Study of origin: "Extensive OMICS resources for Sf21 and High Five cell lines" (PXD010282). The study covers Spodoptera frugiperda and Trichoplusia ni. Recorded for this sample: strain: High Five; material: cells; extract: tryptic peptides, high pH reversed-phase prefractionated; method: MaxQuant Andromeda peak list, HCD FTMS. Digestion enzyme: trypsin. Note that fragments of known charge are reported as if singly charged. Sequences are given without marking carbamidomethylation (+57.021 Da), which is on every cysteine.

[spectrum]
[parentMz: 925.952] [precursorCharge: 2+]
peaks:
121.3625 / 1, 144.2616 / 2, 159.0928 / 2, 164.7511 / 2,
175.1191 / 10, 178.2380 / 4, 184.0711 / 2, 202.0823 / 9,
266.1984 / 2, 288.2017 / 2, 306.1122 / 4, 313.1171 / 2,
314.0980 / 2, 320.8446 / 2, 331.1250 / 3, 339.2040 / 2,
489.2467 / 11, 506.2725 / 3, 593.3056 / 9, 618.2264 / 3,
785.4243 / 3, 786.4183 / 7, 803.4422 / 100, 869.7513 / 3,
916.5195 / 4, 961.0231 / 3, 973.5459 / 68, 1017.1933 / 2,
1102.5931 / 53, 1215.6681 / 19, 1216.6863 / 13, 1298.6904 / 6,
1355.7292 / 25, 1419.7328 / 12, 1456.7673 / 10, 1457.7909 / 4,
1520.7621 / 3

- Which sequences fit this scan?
  NSETGM(ox)LEGLPLSW(diox)LR, high

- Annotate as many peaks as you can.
  159.0928 Imm-W
175.1191 y1
184.0711 b2-H2O
202.0823 b2
288.2017 y2
306.1122 internal TGM(ox)
313.1171 b3-H2O
314.0980 b3-NH3
331.1250 b3
489.2467 y3-NH3
506.2725 y3
593.3056 y4
785.4243 y6-H2O
786.4183 y6-NH3
803.4422 y6
916.5195 y7
973.5459 y8
1102.5931 y9
1215.6681 y10
1355.7292 y12-CH4SO
1419.7328 y12

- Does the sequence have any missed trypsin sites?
  None present.

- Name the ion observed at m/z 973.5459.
  The signal at m/z 973.5459 corresponds to y8, namely the last 8 residues (GLPLSWLR), charge 1+.

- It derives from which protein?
  non-specific serine/threonine protein kinase (LOC113505822, A0A7E5WUE4, Trichoplusia ni), residues 44 to 59.

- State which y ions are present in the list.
  y1, y2, y3, y4, y6, y7, y8, y9, y10 and y12.